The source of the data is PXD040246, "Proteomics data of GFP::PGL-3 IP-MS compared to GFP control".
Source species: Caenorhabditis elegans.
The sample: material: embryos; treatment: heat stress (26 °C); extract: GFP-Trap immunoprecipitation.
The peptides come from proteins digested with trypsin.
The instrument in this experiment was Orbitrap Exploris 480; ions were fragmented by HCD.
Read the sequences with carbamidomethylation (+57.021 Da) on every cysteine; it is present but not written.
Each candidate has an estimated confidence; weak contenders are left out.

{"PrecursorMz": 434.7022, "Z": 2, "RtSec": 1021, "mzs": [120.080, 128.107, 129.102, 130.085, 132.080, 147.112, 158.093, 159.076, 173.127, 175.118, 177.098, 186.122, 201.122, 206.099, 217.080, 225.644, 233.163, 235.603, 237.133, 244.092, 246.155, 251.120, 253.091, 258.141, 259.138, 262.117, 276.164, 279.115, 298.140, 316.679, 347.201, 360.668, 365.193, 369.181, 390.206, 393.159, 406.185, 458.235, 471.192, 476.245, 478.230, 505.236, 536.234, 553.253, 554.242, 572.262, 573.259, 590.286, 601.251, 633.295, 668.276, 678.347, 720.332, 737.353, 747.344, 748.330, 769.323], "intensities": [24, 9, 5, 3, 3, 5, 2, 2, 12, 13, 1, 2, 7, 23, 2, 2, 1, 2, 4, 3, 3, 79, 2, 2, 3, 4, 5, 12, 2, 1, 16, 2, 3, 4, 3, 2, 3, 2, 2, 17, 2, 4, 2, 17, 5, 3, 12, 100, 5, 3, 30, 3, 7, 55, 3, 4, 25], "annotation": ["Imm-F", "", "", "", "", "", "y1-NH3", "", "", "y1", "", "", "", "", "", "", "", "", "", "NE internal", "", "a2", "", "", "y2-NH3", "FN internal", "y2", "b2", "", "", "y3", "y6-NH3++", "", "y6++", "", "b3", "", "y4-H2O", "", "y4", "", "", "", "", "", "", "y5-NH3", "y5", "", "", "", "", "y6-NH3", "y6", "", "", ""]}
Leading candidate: MFNEATR 99%
Formula: C36H57N11O12S
Backbone bonds with an ion: 6 of 6
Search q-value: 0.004
Source protein: Nucleolar protein dao-5 (dao-5, Q9XVS4)
Observed mass: 867.390 Da
Order taken from the database: none